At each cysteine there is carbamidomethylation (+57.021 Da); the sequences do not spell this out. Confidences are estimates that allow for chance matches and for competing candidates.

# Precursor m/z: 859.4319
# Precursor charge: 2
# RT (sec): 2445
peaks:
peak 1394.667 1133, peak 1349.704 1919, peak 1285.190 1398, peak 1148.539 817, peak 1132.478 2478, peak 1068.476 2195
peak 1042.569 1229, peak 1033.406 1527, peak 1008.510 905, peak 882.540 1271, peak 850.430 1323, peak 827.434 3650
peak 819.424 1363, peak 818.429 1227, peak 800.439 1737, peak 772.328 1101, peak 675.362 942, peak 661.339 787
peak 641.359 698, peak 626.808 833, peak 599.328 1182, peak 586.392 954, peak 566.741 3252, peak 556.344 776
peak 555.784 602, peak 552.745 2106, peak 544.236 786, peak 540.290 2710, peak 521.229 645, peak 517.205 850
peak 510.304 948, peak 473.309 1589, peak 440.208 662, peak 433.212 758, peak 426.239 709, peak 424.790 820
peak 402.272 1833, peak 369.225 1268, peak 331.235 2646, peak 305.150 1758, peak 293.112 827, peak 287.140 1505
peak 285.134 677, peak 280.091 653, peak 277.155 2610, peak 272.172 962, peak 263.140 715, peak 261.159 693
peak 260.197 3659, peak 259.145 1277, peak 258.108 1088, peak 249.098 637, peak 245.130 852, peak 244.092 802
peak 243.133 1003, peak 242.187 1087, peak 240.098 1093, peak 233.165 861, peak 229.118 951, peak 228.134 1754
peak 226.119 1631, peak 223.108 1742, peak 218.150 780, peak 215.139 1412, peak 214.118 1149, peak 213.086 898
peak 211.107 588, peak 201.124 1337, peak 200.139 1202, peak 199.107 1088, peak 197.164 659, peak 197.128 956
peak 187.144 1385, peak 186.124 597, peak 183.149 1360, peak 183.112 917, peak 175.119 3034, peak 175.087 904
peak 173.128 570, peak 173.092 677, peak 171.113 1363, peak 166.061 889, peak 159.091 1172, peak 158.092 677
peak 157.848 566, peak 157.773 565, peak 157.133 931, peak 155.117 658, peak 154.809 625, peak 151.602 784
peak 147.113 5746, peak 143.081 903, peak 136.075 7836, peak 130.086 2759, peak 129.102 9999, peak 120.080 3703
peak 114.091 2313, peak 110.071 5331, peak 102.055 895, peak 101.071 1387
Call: (+42.01)-VYTDNHM(+15.99)NVIAAALK, strong, 90%
Mods: acetylation on the N-terminus and oxidation on M7
Molecular formula: C75H120N20O24S
Monoisotopic mass: 1716.8505 Da
Explained intensity: 49%
Backbone bonds with an ion: 10 of 14
Neutral mass: 1716.849 Da
Residues whose order the peaks leave open: V1-Y2, T3-D4, N5-H6, M7-N8
Peak identities:
| m/z | ion |
|---|---|
| 110.071 | imm. H |
| 114.091 | a1 |
| 129.102 | y1-H2O |
| 130.086 | y1-NH3 |
| 136.075 | imm. Y |
| 147.113 | y1 |
| 214.118 | AAA internal |
| 242.187 | y2-H2O |
| 260.197 | y2 |
| 277.155 | a2 |
| 287.140 | b2-H2O |
| 305.150 | b2 |
| 331.235 | y3 |
| 402.272 | y4 |
| 473.309 | y5 |
| 517.205 | b8++ |
| 521.229 | b4 |
| 566.741 | b9++ |
| 586.392 | y6 |
| 599.328 | y11++ |
| 772.328 | b6 |
| 827.434 | precursor-CH4SO++ |
| 850.430 | precursor-H2O++ |
| 882.540 | y9-CH4SO |
| 1033.406 | b8 |
| 1068.476 | b9-CH4SO |
| 1132.478 | b9 |
| 1394.667 | b13-CH4SO |

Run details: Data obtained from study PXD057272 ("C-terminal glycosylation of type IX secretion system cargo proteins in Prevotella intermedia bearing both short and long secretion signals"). Source species: Prevotella intermedia ATCC 25611 = DSM 20706. Conditions of this sample: strain: ATCC 25611; medium: brain-heart infusion and tryptic soy broth with hemin, vitamin K and cysteine; time: 24 h growth. Enzyme used for proteolysis: trypsin. Analysis was carried out on Orbitrap Fusion Lumos.